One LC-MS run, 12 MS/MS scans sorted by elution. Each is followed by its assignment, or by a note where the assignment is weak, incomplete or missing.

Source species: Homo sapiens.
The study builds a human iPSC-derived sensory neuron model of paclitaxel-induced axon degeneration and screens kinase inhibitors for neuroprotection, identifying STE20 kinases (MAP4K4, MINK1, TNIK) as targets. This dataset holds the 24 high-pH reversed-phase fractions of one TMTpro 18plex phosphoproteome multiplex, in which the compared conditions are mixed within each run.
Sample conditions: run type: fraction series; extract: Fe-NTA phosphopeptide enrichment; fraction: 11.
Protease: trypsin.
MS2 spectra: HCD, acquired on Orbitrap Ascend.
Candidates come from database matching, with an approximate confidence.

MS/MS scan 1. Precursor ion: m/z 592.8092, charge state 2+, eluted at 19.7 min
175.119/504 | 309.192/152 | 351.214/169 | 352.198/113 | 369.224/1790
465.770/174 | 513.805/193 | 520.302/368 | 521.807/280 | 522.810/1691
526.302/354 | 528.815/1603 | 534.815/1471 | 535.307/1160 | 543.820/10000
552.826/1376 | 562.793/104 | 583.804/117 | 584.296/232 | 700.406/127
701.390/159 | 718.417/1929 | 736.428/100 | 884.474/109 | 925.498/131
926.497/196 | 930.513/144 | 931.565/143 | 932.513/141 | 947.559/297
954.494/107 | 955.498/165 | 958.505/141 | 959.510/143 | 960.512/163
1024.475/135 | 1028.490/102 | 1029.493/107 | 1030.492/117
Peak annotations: 175.119 = y1; 369.224 = y3; 351.214 = y3-H2O; 352.198 = y3-NH3; 718.417 = b4-H3PO4; 543.820 = prec-H3PO4++; 583.804 = prec-H2O++; 584.296 = prec-NH3++
Top hit: [+304.2071]-RTSS[+79.9663]PPR
Confidence: favoured

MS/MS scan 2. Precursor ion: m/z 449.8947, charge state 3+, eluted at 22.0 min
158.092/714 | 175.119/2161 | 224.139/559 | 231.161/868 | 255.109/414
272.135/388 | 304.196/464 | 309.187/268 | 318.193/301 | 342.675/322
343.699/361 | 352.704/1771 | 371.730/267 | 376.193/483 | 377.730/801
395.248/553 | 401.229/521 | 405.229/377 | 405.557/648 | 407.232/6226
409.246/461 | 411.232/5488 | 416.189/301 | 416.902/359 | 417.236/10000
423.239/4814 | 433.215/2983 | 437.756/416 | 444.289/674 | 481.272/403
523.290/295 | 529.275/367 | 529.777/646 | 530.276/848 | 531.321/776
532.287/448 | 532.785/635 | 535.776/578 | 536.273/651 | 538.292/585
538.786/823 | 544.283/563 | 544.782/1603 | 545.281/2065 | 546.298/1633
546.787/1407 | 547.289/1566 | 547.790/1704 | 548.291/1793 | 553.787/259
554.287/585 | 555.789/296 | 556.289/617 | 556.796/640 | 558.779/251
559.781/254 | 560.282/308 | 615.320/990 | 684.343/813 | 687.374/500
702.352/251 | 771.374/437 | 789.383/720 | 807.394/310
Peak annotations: 175.119 = y1; 376.193 = y3; 433.215 = y4; 546.298 = y5; 231.161 = b1++; 318.193 = b3++; 158.092 = y1-NH3; 272.135 = y2-NH3; 416.189 = y4-NH3; 529.275 = y5-NH3; 615.320 = y6-H3PO4; 702.352 = y7-H3PO4; 789.383 = y8-H3PO4; 531.321 = b2-NH3; 309.187 = b3-H2O++; 352.704 = b4-H3PO4++; 409.246 = b5-H3PO4++; 437.756 = b6-H3PO4++; 481.272 = b7-H3PO4++; 538.292 = b8-H3PO4++; 417.236 = prec-H3PO4+++
Top hit: [+304.2071]-RSSS[+79.9663]LGSNR
Confidence: favoured
Runners-up: [+304.2071]-RSS[+79.9663]SLGSNR (outside chance)
The doubt is over which residue is modified.
Protein's organism: Homo sapiens

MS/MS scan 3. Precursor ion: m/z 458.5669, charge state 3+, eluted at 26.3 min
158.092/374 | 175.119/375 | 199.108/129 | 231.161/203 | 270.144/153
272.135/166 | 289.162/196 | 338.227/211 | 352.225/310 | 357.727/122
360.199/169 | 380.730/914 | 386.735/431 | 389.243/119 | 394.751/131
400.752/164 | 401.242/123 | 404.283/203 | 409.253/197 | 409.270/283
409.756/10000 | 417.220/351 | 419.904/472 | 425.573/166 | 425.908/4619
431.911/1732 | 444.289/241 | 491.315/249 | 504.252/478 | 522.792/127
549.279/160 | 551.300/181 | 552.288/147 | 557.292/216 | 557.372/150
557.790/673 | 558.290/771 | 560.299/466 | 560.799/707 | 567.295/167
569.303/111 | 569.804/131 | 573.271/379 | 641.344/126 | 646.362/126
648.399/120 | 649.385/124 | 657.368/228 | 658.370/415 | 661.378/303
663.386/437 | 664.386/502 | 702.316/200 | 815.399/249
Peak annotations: 175.119 = y1; 289.162 = y3; 360.199 = y4; 417.220 = y5; 504.252 = y6; 231.161 = b1++; 352.225 = b3++; 158.092 = y1-NH3; 272.135 = y3-NH3; 573.271 = y7-H3PO4; 702.316 = y8-H3PO4; 815.399 = y9-H3PO4; 557.372 = b2-NH3; 386.735 = b4-H3PO4++; 522.792 = b8-H3PO4++; 551.300 = b9-H3PO4++; 425.908 = prec-H3PO4+++
Top hit: [+304.2071]-RLES[+79.9663]SGAGGR
Confidence: secure
PTMs: a TMTpro tag on the N-terminus and phosphorylation on S4 | Elemental formula: C46[13C]7H94N17[15N]2O21P | Protein's organism: Homo sapiens | Residues whose order the peaks leave open: L2-E3

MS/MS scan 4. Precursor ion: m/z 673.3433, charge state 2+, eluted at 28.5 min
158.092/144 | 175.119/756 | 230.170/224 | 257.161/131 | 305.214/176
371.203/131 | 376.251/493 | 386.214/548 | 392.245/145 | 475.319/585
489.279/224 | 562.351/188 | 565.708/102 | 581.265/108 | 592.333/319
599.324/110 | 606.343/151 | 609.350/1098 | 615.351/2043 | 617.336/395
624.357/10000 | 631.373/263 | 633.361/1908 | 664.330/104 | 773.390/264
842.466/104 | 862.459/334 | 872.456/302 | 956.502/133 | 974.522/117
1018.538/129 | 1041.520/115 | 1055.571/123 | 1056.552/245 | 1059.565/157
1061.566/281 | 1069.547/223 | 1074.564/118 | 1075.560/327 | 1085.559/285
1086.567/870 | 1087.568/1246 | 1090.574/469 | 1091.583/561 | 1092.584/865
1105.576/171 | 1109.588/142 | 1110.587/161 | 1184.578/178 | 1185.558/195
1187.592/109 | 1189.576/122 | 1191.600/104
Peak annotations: 175.119 = y1; 489.279 = y4; 617.336 = y5; 376.251 = b1; 475.319 = b2; 562.351 = b3; 158.092 = y1-NH3; 257.161 = y2-NH3; 371.203 = y3-NH3; 599.324 = y5-H2O; 773.390 = y7-H3PO4; 872.456 = y8-H3PO4; 631.373 = b4-H3PO4; 974.522 = b7-H3PO4; 624.357 = prec-H3PO4++; 305.214 = intact tag
Top hit: [+304.2071]-AVSS[+79.9663]QTNVR
Confidence: probable
PTMs: a TMTpro tag on the N-terminus and phosphorylation on S4 | Elemental formula: C46[13C]7H94N15[15N]2O21P | Protein's organism: Homo sapiens | Residues whose order the peaks leave open: T6-V8

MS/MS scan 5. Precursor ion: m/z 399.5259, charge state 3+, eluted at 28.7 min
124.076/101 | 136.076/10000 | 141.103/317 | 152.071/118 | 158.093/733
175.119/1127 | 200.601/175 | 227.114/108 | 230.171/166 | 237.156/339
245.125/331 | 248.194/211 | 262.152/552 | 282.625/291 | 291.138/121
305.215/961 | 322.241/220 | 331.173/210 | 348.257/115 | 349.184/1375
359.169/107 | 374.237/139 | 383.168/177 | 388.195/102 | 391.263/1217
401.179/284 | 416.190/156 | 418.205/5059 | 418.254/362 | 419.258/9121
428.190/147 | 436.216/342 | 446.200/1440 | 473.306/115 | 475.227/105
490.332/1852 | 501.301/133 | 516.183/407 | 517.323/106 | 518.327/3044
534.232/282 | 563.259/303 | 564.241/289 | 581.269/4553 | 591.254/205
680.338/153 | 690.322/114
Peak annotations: 175.119 = y1; 262.152 = y2; 349.184 = y3; 516.183 = y4; 419.258 = b1; 518.327 = b2; 158.093 = y1-NH3; 245.125 = y2-NH3; 331.173 = y3-H2O; 418.205 = y4-H3PO4; 581.269 = y5-H3PO4; 291.138 = y5-H3PO4++; 680.338 = y6-H3PO4; 501.301 = b2-NH3; 391.263 = a1; 490.332 = a2; 136.076 = Imm-Y; 305.215 = intact tag
Top hit: [+304.2071]-NVYS[+79.9663]SSR
Confidence: probable
PTMs: a TMTpro tag on the N-terminus and phosphorylation on S4 | Elemental formula: C41[13C]7H79N12[15N]2O19P | Protein's organism: Homo sapiens | Residues whose order the peaks leave open: none

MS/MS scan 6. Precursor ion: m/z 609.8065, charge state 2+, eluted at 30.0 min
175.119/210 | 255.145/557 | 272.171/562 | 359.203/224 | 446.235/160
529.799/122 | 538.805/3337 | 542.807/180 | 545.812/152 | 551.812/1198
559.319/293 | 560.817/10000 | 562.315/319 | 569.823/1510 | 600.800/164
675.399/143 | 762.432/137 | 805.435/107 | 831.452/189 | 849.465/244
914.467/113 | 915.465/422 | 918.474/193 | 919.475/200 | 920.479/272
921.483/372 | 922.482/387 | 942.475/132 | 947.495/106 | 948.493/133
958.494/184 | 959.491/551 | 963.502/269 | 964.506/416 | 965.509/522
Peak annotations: 175.119 = y1; 272.171 = y2; 359.203 = y3; 446.235 = y4; 559.319 = y5; 255.145 = y2-NH3; 562.315 = b3-H3PO4; 675.399 = b4-H3PO4; 762.432 = b5-H3PO4; 849.465 = b6-H3PO4; 560.817 = prec-H3PO4++; 600.800 = prec-H2O++
Top hit: [+304.2071]-S[+79.9663]TSLSSPR
Confidence: uncertain
Runners-up: [+304.2071]-STS[+79.9663]LSSPR (outside chance); [+304.2071]-ST[+79.9663]SLSSPR (outside chance)
The doubt is over which residue is modified.
Protein's organism: Homo sapiens

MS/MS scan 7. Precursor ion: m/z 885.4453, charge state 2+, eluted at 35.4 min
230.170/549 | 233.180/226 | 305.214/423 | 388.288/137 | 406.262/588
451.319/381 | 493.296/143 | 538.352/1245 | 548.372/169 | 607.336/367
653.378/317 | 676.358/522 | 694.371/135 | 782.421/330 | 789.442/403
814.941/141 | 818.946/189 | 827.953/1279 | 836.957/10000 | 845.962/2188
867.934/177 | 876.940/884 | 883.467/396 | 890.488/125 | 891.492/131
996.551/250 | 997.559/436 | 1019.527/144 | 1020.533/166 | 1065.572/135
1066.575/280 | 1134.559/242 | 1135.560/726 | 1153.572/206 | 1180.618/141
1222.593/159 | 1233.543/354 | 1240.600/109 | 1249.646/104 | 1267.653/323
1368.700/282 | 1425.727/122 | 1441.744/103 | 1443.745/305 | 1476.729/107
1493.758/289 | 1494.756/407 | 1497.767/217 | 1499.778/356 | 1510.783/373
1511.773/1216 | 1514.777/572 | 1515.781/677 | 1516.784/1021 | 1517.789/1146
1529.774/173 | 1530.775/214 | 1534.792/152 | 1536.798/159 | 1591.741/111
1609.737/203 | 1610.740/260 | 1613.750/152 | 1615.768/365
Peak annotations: 451.319 = y1; 538.352 = y2; 653.378 = y3; 782.421 = y4; 883.467 = y5; 996.551 = y6; 406.262 = b1; 493.296 = b2; 607.336 = b3; 1065.572 = y7-H3PO4; 676.358 = b4-H3PO4; 789.442 = b5-H3PO4; 890.488 = b6-H3PO4; 1019.527 = b7-H3PO4; 1134.559 = b8-H3PO4; 305.214 = intact tag; 891.492 = b6-H3PO4 M+1; 1020.533 = b7-H3PO4 M+1
Top hit: [+304.2071]-TSNS[+79.9663]LTEDSK[+304.2071]
Confidence: secure
PTMs: a TMTpro tag on the N-terminus, phosphorylation on S4 and a TMTpro tag on K10 | Elemental formula: C58[13C]14H123N14[15N]4O30P | Protein's organism: Homo sapiens | Residues whose order the peaks leave open: none

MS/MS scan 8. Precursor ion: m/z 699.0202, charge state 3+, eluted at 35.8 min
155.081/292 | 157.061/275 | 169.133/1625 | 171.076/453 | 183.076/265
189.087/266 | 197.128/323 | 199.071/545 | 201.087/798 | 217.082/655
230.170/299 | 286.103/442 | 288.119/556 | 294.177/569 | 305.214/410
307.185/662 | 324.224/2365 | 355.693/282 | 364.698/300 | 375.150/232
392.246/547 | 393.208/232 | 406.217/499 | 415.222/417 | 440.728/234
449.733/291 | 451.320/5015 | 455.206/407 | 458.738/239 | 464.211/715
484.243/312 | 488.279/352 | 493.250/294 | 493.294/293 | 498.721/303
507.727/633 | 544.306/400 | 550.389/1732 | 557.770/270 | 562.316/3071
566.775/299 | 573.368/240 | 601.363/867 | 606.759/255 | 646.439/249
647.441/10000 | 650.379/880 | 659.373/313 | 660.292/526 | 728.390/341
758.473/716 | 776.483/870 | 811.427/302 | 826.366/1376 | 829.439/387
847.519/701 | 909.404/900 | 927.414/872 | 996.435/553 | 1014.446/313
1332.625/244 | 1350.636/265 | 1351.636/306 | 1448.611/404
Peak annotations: 451.320 = y1; 550.389 = y2; 647.441 = y3; 324.224 = y3++; 776.483 = y4; 847.519 = y5; 392.246 = b1; 493.294 = b2; 660.292 = b3; 1448.611 = b11; 758.473 = y4-H2O; 562.316 = b3-H3PO4; 659.373 = b4-H3PO4; 826.366 = b5-H2O; 927.414 = b6-H2O; 1014.446 = b7-H2O; 1350.636 = b11-H3PO4; 169.133 = internal-PV-CO; 171.076 = internal-ST-H2O; 183.076 = internal-EA-H2O; 189.087 = internal-ST; 197.128 = internal-PV; 199.071 = internal-SE-H2O; 201.087 = internal-EA; 217.082 = internal-SE; 288.119 = internal-SEA; 375.150 = internal-SSEA; 305.214 = intact tag; 1351.636 = b11-H3PO4 M+1
Top hit: [+304.2071]-STS[+79.9663]PSTSSEAEPVK[+304.2071]
Confidence: secure
PTMs: a TMTpro tag on the N-terminus, phosphorylation on S3 and a TMTpro tag on K14 | Elemental formula: C73[13C]14H146N17[15N]4O35P | Protein's organism: Homo sapiens | Residues whose order the peaks leave open: P4-E9

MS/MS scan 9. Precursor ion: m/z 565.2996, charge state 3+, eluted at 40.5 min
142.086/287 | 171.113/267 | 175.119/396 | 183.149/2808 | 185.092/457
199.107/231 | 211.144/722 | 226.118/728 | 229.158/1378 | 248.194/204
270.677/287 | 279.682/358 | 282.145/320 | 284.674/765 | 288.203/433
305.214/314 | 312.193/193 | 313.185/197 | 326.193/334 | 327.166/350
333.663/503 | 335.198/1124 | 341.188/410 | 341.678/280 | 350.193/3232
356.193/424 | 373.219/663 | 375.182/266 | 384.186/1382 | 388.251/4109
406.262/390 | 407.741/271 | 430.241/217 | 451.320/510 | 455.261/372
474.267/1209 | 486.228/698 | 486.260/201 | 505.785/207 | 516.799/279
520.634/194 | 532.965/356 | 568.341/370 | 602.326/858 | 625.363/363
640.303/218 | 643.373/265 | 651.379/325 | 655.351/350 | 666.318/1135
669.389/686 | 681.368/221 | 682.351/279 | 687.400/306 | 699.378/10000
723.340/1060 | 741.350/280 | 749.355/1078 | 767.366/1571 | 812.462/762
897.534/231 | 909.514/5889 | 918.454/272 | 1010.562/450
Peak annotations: 175.119 = y1; 373.219 = y3; 474.267 = y4; 602.326 = y5; 699.378 = y6; 350.193 = y6++; 812.462 = y7; 909.514 = y8; 455.261 = y8++; 1010.562 = y9; 505.785 = y9++; 486.228 = b1; 356.193 = y3-NH3; 681.368 = y6-H2O; 682.351 = y6-NH3; 341.188 = y6-H2O++; 341.678 = y6-NH3++; 666.318 = b3-H2O; 687.400 = b4-H3PO4; 767.366 = b4-H2O; 897.534 = b6-H3PO4; 171.113 = internal-PT-CO; 183.149 = internal-PL-CO; 199.107 = internal-PT; 211.144 = internal-PL; 226.118 = internal-PQ; 312.193 = internal-TPL; 327.166 = internal-PQT; 305.214 = intact tag
Top hit: [+304.2071]-T[+79.9663]PTTPLPQTPTR
Confidence: secure
PTMs: a TMTpro tag on the N-terminus and phosphorylation on T1 | Elemental formula: C65[13C]7H122N17[15N]2O25P | Protein's organism: Homo sapiens | Residues whose order the peaks leave open: P2-T3, P10-T11

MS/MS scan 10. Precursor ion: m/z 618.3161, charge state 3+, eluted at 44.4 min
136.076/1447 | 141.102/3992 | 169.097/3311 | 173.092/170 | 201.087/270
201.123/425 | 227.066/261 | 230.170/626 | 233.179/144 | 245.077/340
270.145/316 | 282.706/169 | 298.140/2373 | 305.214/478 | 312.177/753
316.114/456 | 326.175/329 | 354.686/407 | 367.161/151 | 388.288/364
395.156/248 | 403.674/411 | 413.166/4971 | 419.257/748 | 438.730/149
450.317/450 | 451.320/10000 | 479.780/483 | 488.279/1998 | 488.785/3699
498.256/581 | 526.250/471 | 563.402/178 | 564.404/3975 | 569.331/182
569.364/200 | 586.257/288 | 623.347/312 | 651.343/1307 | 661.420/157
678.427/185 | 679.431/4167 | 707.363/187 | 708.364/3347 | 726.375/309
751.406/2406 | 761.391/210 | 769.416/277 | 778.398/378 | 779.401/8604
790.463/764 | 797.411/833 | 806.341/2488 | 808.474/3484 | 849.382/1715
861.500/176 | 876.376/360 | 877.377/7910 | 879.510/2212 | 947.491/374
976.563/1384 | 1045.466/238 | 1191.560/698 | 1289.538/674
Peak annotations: 451.320 = y1; 564.404 = y2; 282.706 = y2++; 679.431 = y3; 808.474 = y4; 879.510 = y5; 976.563 = y6; 488.785 = y6++; 419.257 = b1; 586.257 = b2; 806.341 = b4; 877.377 = b5; 1045.466 = b7; 1289.538 = b9; 661.420 = y3-H2O; 790.463 = y4-H2O; 861.500 = y5-H2O; 479.780 = y6-H2O++; 488.279 = b2-H3PO4; 651.343 = b3-H3PO4; 708.364 = b4-H3PO4; 779.401 = b5-H3PO4; 947.491 = b7-H3PO4; 1191.560 = b9-H3PO4; 849.382 = a5; 141.102 = internal-AP-CO; 169.097 = internal-AP; 173.092 = internal-AE-CO; 201.087 = internal-AE; 227.066 = internal-ED-H2O; 245.077 = internal-ED; 298.140 = internal-PAE; 316.114 = internal-AED; 413.166 = internal-PAED; 526.250 = internal-PAEDI; 136.076 = Imm-Y; 305.214 = intact tag
Top hit: [+304.2071]-NS[+79.9663]YGAPAEDIK[+304.2071]
Confidence: secure
PTMs: a TMTpro tag on the N-terminus, phosphorylation on S2 and a TMTpro tag on K11 | Elemental formula: C66[13C]14H128N15[15N]4O28P | Protein's organism: Homo sapiens | Residues whose order the peaks leave open: Y3-G4

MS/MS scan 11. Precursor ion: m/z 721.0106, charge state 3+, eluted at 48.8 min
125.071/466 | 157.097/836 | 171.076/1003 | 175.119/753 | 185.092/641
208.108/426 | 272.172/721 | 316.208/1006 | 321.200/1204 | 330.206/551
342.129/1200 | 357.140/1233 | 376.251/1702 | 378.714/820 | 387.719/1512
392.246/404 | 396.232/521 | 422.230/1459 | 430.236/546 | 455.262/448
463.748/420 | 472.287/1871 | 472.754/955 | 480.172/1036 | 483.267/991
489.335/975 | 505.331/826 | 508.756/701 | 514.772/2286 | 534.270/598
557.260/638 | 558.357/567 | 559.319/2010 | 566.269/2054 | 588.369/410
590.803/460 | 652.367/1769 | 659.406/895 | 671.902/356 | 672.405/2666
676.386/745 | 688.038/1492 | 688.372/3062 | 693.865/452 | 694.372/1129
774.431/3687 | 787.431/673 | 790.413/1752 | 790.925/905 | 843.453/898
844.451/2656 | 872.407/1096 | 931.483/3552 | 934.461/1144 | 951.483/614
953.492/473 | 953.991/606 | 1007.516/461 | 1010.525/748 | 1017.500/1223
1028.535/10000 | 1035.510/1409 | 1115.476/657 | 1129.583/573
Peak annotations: 175.119 = y1; 472.287 = y4; 559.319 = y5; 672.405 = y6; 787.431 = y7; 844.451 = y8; 931.483 = y9; 1028.535 = y10; 514.772 = y10++; 1129.583 = y11; 376.251 = b1; 489.335 = b2; 872.407 = b5; 455.262 = y4-NH3; 1010.525 = y10-H2O; 558.357 = b3-H3PO4; 659.406 = b4-H3PO4; 774.431 = b5-H3PO4; 934.461 = b6-H3PO4; 1035.510 = b7-H3PO4; 1115.476 = b7-H2O; 157.097 = internal-PS-CO; 185.092 = internal-PS; 357.140 = internal-PSGD; 557.260 = internal-PSGDLS
Top hit: [+304.2071]-ALS[+79.9663]TDC[+57.0215]TPSGDLSPLSR
Confidence: probable
Runners-up: [+304.2071]-ALST[+79.9663]DC[+57.0215]TPSGDLSPLSR (outside chance)
The doubt is over which residue is modified.
PTMs: a TMTpro tag on the N-terminus, phosphorylation on S3 and carbamidomethylation on C6 | Elemental formula: C80[13C]7H147N22[15N]2O35PS | Protein's organism: Homo sapiens | Residues whose order the peaks leave open: S3-D5, P14-S16

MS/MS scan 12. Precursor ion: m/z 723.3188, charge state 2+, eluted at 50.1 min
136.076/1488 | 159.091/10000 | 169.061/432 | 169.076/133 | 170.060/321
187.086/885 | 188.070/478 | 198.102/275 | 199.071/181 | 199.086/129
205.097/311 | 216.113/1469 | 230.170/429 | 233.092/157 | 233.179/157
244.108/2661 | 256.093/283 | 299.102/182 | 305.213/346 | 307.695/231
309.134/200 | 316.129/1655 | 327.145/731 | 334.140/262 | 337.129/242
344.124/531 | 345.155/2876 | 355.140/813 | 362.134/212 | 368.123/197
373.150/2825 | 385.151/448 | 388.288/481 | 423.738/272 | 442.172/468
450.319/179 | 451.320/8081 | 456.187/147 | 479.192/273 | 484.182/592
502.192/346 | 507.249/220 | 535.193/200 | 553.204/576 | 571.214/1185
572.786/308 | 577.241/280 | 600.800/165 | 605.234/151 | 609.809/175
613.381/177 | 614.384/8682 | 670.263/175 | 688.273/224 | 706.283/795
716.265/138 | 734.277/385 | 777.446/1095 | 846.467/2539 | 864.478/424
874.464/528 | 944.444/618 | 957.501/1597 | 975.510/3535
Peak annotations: 451.320 = y1; 614.384 = y2; 777.446 = y3; 944.444 = y4; 373.150 = b3; 502.192 = b4; 846.467 = y4-H3PO4; 423.738 = y4-H3PO4++; 975.510 = y5-H3PO4; 609.809 = y7-H3PO4++; 169.061 = b2-H2O; 355.140 = b3-H2O; 484.182 = b4-H2O; 571.214 = b5-H3PO4; 734.277 = b6-H3PO4; 345.155 = a3; 216.113 = internal-GW-CO; 244.108 = internal-GW; 316.129 = internal-WE; 136.076 = Imm-Y; 159.091 = Imm-W; 305.213 = intact tag
Top hit: [+42.0106]-SGWES[+79.9663]YYK[+304.2071]
Confidence: secure
PTMs: acetylation on the N-terminus, phosphorylation on S5 and a TMTpro tag on K8 | Elemental formula: C58[13C]7H90N11[15N]2O22P | Protein's organism: Homo sapiens | Residues whose order the peaks leave open: S1-W3